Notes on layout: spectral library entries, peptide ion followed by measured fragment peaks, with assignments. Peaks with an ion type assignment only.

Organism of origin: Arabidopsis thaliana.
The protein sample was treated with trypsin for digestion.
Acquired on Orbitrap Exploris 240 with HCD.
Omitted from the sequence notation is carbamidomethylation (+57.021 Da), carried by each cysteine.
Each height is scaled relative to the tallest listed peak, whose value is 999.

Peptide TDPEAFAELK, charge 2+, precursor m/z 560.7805
120.081	218	imm F
129.103	268	y1-H2O
130.087	118	y1-NH3
147.113	297	y1
189.088	357	a2
217.083	389	b2
260.198	269	y2
286.142	50	a3
298.141	186	int PEA
348.157	56	int EAF
371.229	55	y3-H2O
389.241	59	y3
419.195	60	int EAFA
443.737	45	y8-H2O²⁺
445.210	54	int PEAF
452.744	999	y8²⁺
460.278	103	y4
516.243	56	int PEAFA
607.347	164	y5
645.288	188	int PEAFAE
678.384	508	y6
789.414	53	y7-H2O
807.428	401	y7
904.480	482	y8
Match confidence: 0.99

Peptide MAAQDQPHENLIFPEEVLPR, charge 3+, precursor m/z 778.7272
110.071	248	imm H
120.081	684	imm F
175.090	459	a2
175.119	247	y1
203.086	408	b2
272.174	133	y2
274.124	173	b3
420.237	382	y7²⁺
493.772	119	y8²⁺
561.736	172	b10²⁺
613.372	194	y5
618.279	187	b11²⁺
742.412	154	y6
839.468	999	y7
845.465	151	y14²⁺
986.533	607	y8
1066.545	224	y18²⁺
1235.550	171	b11
1326.753	117	y11
Match confidence: 0.99

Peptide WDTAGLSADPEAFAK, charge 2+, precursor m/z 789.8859
120.081	265	imm F
129.103	204	y1-H2O
130.087	86	y1-NH3
145.098	100	int TA-CO
147.113	158	y1
159.092	894	imm W
173.093	87	int TA
201.125	99	y2-NH3
218.151	137	y2
227.104	99	int PE
230.114	154	int TAG
298.141	99	int PEA
302.115	449	b2
345.141	85	int DTAG
365.222	155	y3
385.149	154	b3-H2O
403.161	231	b3
413.168	61	int ADPE
436.258	169	y4
445.208	81	int PEAF
456.188	60	b4-H2O
516.246	65	int PEAFA
644.314	64	b6
662.353	999	y6
777.379	196	y7
848.421	220	y8
935.450	642	y9
1048.532	140	y10
1105.558	473	y11
1176.598	159	y12
1277.641	107	y13
1392.670	130	y14
Match confidence: 0.99

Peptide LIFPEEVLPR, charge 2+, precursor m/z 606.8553
120.081	999	imm F
158.094	52	y1-NH3
175.120	145	y1
199.108	96	int PE-CO
199.181	893	a2
217.135	68	int FP-CO
227.103	119	int PE
227.176	600	b2
245.129	72	int FP
255.148	55	y2-NH3
272.174	120	y2
356.144	57	int PEE
385.257	64	y3
420.236	628	y7²⁺
455.216	72	int PEEV
484.328	112	y4
493.770	195	y8²⁺
613.369	219	y5
742.413	226	y6
839.466	925	y7
986.533	459	y8
Match confidence: 0.99

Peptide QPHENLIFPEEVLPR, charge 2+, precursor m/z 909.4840
110.071	343	imm H
120.081	103	imm F
175.119	91	y1
183.150	37	int LP-CO
208.109	225	b2-H2O
209.092	34	b2-NH3
211.145	36	int LP
239.115	69	int HE-CO
249.099	63	int HE-H2O
255.146	83	y2-NH3
267.109	232	int HE
272.173	154	y2
345.170	52	b3-H2O
346.152	115	b3-NH3
381.153	69	int HEN
385.256	62	y3
474.210	38	b4-H2O
475.198	96	b4-NH3
484.325	81	y4
494.235	111	int HENL
589.239	211	b5-NH3
613.367	63	y5
702.323	316	b6-NH3
788.418	72	y13-NH3²⁺
796.927	290	y13²⁺
815.406	157	b7-NH3
839.467	566	y7
900.481	709	precursor-H2O²⁺
900.979	999	precursor-NH3²⁺
962.481	108	b8-NH3
986.533	667	y8
1099.617	302	y9
1212.707	152	y10
1326.746	281	y11
1455.794	155	y12
1592.852	131	y13
Match confidence: 0.99